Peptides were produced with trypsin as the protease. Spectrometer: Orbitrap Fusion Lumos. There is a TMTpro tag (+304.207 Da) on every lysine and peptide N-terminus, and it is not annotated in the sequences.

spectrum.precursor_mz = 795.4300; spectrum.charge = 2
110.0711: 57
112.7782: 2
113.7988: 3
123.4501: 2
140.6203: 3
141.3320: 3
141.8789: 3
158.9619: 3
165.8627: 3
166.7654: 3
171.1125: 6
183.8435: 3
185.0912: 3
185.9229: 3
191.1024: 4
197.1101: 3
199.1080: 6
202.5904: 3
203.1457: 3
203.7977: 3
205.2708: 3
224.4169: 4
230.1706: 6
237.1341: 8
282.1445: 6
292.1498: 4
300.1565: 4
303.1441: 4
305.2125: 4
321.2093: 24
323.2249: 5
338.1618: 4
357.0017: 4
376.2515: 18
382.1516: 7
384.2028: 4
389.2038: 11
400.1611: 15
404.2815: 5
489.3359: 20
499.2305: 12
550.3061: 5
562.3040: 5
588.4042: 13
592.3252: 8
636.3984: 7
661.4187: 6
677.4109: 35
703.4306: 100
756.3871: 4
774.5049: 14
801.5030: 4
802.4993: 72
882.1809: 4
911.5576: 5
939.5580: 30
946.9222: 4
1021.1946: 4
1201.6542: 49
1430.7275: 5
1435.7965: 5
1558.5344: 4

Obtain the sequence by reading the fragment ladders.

At charge 2+, a precursor m/z of 795.4300 gives a neutral mass of 1588.845 Da.

The y-ion series, read from the C-terminus, with a start of 19.018 (water plus a proton):
y2 191.1024: +172.0846 = perhaps A + T (order unknown)
y3 292.1498: +101.0474 = T
y4 389.2038: +97.0540 = P
Intact peptide (MH+) less the final y ion: 1200.65 = an unassigned stretch

b ions: N-terminus first, starting mass one proton (1.007):
b1 376.2515: +375.2442 = A with the terminal +304.21
b2 489.3359: +113.0844 = L/I
b3 588.4042: +99.0683 = V
b4 703.4306: +115.0264 = D
b5 802.4993: +99.0687 = V
b6 939.5580: +137.0587 = H
b8 1201.6542: +262.0962 = perhaps D + F, or M + M (order unknown)

So far the sequence reads ALVDVH[262.0962]PT[172.0846], with masses in place of the unread parts. Any L could be I.

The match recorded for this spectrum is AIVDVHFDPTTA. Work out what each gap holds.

FD accounts for the 262.0962 gap (calc. 262.095).
TA accounts for the 172.0846 gap (calc. 172.085).
Whole peptide: calculated 1588.842 Da, measured 1588.845.

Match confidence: 99%
Explained peaks:
ion	m/z
imm. H	110.07
int PT-CO	171.11
y_2+	191.10
int PT	199.11
int VH	237.13
int PTT-H2O	282.14
y_3+	292.15
int PTT	300.16
whole tag	305.21
b_1+	376.25
int VHF	384.20
y_4+	389.20
int HFD	400.16
b_2+	489.34
int DVHF	499.23
b_3+	588.40
b_8-H2O++	592.33
b_4+	703.43
a_5+	774.50
b_5+	802.50
a_6+	911.56
b_6+	939.56
b_8+	1201.65